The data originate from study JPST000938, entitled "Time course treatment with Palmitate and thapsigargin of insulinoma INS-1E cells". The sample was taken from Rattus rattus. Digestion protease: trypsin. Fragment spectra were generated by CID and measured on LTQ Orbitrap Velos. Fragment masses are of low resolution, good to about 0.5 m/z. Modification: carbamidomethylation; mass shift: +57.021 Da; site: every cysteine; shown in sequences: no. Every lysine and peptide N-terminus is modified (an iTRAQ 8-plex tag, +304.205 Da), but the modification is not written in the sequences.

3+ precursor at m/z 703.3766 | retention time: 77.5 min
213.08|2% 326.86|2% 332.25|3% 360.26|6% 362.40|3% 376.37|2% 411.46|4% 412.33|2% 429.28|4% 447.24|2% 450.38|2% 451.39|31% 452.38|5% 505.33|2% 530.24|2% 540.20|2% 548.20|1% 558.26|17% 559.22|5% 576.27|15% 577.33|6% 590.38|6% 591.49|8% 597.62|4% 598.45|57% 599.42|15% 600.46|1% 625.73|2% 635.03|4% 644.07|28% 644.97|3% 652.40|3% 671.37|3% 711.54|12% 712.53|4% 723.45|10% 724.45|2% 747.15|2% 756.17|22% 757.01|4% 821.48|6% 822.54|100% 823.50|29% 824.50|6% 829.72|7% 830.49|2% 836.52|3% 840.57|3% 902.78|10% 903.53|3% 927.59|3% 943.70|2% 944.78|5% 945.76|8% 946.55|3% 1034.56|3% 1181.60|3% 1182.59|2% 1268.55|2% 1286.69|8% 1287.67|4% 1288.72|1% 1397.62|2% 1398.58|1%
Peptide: AEM[+15.9949]AVPDFSELFK
Match probability: 0.99
Next best: none
Modifications: oxidation on M3
Elemental formula: C82[13C]14H150N20[15N]2O28S
Calculated mass: 2107.1121 Da
Precursor mass error: -2.0 ppm
Bonds covered: 11 of 12
Observed mass: 2107.108 Da
Identified fragments: 376.37 [b1]; 451.39 [y1]; 452.38 [y1+i]; 505.33 [b2]; 591.49 [b8(2+)]; 598.45 [y2]; 599.42 [y2+i]; 644.07 [y8(2+)]; 652.40 [b3]; 711.54 [y3]; 712.53 [y3+i]; 723.45 [b4]; 724.45 [b4+i]; 756.17 [b11(2+)]; 822.54 [b5]; 829.72 [b12(2+)]; 840.57 [y4]; 927.59 [y5]; 1034.56 [b7]; 1181.60 [b8]; 1182.59 [b8+i]; 1286.69 [y8]; 1287.67 [y8+i]; 1397.62 [b10]; 1398.58 [b10+i]